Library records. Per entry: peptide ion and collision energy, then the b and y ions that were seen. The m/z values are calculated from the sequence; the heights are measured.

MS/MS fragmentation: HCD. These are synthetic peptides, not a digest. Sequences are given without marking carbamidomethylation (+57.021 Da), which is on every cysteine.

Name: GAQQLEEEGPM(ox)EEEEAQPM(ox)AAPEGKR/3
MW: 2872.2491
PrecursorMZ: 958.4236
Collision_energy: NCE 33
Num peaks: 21
129.066 25 b2
175.119 22 y1
257.124 64 b3
293.669 4 y5 2+
360.235 23 y3
385.183 17 b4
486.750 44 y9 2+
489.278 4 y4
498.267 11 b5
586.331 100 y5
627.310 4 b6
657.368 27 y6
728.405 27 y7
875.440 8 y8
942.416 4 b9
966.427 5 y17 2+
972.493 80 y9
994.938 6 y18 2+
1100.552 8 y10
1300.631 4 y12
1429.674 5 y13

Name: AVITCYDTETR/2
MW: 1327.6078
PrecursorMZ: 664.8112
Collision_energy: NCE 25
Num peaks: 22
171.113 59 b2
175.119 3 y1
276.167 11 y2
284.197 32 b3
385.245 20 b4
405.209 5 y3
472.693 20 y7 2+
506.257 13 y4
523.216 38 y8 2+
545.275 4 b5
579.758 51 y9 2+
621.284 24 y5
629.293 3 y10 2+
708.339 1 b6
784.347 44 y6
823.365 1 b7
924.413 1 b8
944.378 56 y7
1045.426 100 y8
1053.456 1 b9
1154.503 1 b10
1158.510 32 y9

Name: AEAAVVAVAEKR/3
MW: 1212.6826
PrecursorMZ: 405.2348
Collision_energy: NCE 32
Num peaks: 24
175.119 18 y1
201.087 56 b2
252.150 3 y4 2+
272.124 17 b3
301.685 9 y5 2+
303.214 30 y2
337.203 16 y6 2+
343.161 3 b4
386.737 24 y7 2+
432.257 10 y3
436.272 9 y8 2+
442.230 3 b5
471.790 5 y9 2+
503.294 44 y4
507.309 5 y10 2+
541.298 2 b6
571.830 1 y11 2+
602.362 47 y5
612.335 1 b7
673.399 100 y6
772.468 56 y7
782.441 1 b9
871.536 9 y8
942.573 2 y9